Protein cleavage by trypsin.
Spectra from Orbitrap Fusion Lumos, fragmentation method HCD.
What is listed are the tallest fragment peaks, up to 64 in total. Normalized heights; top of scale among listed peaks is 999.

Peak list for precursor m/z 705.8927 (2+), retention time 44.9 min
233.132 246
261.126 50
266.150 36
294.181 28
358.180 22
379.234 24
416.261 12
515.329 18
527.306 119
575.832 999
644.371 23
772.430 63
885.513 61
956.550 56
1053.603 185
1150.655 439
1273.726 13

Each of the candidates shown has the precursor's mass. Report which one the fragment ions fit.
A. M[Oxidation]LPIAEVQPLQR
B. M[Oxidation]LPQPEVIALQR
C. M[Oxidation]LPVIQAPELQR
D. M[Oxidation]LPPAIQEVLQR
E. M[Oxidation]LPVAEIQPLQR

D
b and y ion matches: 7 for A, 7 for B, 7 for C, 12 for D and 7 for E.

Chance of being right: 99%
What each peak is: 575.832 [y10^2], 1150.655 [y10], 233.132 [a2], 1053.603 [y9], 527.306 [y9^2], 772.430 [y6], 885.513 [y7], 956.550 [y8], 261.126 [b2], 266.150 [int PPA], 294.181 [b3-CH4SO], 379.234 [int LPPA], 644.371 [y5], 358.180 [b3], 515.329 [y4], 416.261 [y3]